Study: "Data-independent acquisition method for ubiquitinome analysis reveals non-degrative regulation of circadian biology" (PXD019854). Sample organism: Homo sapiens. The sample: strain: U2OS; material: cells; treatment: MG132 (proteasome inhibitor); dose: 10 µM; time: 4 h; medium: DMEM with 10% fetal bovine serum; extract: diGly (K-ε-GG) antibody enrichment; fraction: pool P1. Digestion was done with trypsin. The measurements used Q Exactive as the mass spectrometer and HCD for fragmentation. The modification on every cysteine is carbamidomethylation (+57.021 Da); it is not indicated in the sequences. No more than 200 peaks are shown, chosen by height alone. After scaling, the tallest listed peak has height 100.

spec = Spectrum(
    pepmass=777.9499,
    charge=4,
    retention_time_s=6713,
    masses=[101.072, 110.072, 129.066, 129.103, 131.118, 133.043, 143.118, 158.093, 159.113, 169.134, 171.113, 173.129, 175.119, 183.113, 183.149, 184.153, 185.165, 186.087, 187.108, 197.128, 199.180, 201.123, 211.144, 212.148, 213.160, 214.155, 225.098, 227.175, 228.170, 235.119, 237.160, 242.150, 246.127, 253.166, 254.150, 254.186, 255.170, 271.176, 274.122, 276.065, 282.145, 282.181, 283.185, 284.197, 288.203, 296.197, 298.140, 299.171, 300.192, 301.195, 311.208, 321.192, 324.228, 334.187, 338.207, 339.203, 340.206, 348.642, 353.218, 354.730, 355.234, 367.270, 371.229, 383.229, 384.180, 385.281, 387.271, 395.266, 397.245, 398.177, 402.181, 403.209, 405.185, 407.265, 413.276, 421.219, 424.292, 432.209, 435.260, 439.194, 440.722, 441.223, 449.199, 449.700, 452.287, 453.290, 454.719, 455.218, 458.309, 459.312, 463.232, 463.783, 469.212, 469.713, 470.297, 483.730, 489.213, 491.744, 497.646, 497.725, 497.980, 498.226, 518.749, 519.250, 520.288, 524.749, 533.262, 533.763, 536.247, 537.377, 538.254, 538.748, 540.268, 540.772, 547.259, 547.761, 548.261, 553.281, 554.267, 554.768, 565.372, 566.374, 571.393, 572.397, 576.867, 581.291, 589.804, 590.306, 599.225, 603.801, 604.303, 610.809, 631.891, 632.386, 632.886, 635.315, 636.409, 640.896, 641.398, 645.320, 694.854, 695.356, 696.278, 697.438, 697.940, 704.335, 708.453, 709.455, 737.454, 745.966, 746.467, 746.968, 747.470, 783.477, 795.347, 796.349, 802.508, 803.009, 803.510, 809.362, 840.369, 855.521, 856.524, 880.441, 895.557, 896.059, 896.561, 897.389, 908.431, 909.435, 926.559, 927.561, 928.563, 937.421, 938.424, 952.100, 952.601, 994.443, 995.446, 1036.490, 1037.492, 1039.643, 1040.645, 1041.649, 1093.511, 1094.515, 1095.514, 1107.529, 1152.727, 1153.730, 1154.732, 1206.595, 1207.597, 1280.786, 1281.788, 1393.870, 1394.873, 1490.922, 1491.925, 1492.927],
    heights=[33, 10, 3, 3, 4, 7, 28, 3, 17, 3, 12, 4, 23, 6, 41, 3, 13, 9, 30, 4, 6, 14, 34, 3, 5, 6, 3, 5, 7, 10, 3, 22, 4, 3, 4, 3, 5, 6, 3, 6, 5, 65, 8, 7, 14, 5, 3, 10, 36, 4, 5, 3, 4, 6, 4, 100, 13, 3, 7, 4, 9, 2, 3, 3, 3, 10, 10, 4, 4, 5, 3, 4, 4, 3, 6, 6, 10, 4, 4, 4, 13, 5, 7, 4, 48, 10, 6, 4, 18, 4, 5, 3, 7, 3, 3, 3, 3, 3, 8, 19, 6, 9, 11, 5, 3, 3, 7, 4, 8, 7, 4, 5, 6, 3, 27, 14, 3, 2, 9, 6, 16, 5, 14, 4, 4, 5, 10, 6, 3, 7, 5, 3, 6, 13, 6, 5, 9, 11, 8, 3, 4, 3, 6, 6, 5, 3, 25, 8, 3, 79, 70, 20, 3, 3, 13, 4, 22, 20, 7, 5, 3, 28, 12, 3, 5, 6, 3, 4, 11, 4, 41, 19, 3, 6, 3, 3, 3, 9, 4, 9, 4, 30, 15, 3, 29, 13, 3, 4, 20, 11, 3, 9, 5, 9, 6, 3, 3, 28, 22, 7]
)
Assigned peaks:
Imm-Q 101.07
Imm-H 110.07
Imm-C(cam) 133.04
internal GI-CO 143.12
y1-NH3 158.09
internal SV-CO 159.11
a2 169.13
internal GI 171.11
internal LS-CO 173.13
y1 175.12
internal LS-H2O 183.11
internal IP-CO 183.15
internal IP-CO 13C 184.15
internal VI-CO 185.17
internal QG 186.09
internal SV 187.11
b2 197.13
internal IL-CO 199.18
internal LS 201.12
internal IP 211.14
internal IP 13C 212.15
internal VI 213.16
internal LQ-CO 214.16
internal HS 225.10
internal IL 227.18
internal PH 235.12
internal LQ 242.15
internal CL-CO 246.13
y2-NH3 271.18
internal CL 274.12
internal DC 276.07
internal LSV-H2O 282.18
internal LSV-H2O 13C 283.19
internal GIL 284.20
y2 288.20
internal LQG 299.17
internal LSV 300.19
internal LSV 13C 301.20
internal IPL 324.23
b3 334.19
internal PLQ 339.20
internal PLQ 13C 340.21
y6++ 354.73
internal LQL 355.23
internal GILS 371.23
y3 387.27
internal SVIP 397.25
b7++ 398.18
internal CLQ 402.18
b4-H2O 403.21
internal ILSV 413.28
b4 421.22
internal HSVD 439.19
internal IPLQ 452.29
internal IPLQ 13C 453.29
b8++ 454.72
b8++ 13C 455.22
y4 458.31
y4 13C 459.31
y8++ 463.78
y13+++ 497.65
y13+++ 13C 497.98
b9++ 518.75
b9++ 13C 519.25
b5 520.29
internal PHSVD 536.25
b10-H2O++ 538.25
b10-NH3++ 538.75
b10++ 547.26
b10++ 13C 547.76
b10++ 13C2 548.26
internal PLQLL 565.37
internal PLQLL 13C 566.37
y5 571.39
y5 13C 572.40
y10++ 576.87
b11++ 603.80
b11++ 13C 604.30
y11-NH3++ 632.39
y11-NH3++ 13C 632.89
b6 635.32
internal PLQLLA 636.41
y11++ 640.90
y11++ 13C 641.40
b13-H2O++ 694.85
b13-H2O++ 13C 695.36
internal PHSVDC 696.28
y12++ 697.44
y12++ 13C 697.94
y6 708.45
y6 13C 709.46
y13-NH3++ 737.45
y13++ 745.97
y13++ 13C 746.47
y13++ 13C2 746.97
y13++ 13C3 747.47
b7 795.35
b7 13C 796.35
y14++ 802.51
y14++ 13C 803.01
y14++ 13C2 803.51
y7 855.52
y7 13C 856.52
a8 880.44
y16++ 895.56
y16++ 13C 896.06
y16++ 13C2 896.56
b8 908.43
b8 13C 909.44
y8 926.56
y8 13C 927.56
y8 13C2 928.56
y17++ 952.10
y17++ 13C 952.60
b9 1036.49
b9 13C 1037.49
y9 1039.64
y9 13C 1040.65
y9 13C2 1041.65
b10 1093.51
b10 13C 1094.52
b10 13C2 1095.51
y10 1152.73
y10 13C 1153.73
y10 13C2 1154.73
b11 1206.60
b11 13C 1207.60
y11 1280.79
y11 13C 1281.79
y12 1393.87
y12 13C 1394.87
y13 1490.92
y13 13C 1491.93
y13 13C2 1492.93
What it could be: {"VPHSVDCLQGILSVIPLQLLAFHLAVLR": 0.99}
Modifications: only the fixed ones | Molecular formula: C144H238N38O36S | Monoisotopic mass: 3107.7682 Da | Share of listed intensity explained: 84% | Bond coverage: 25 of 27 | Neutral mass: 3107.770 Da | Stretches of unproven order: V1-P2, S13-V14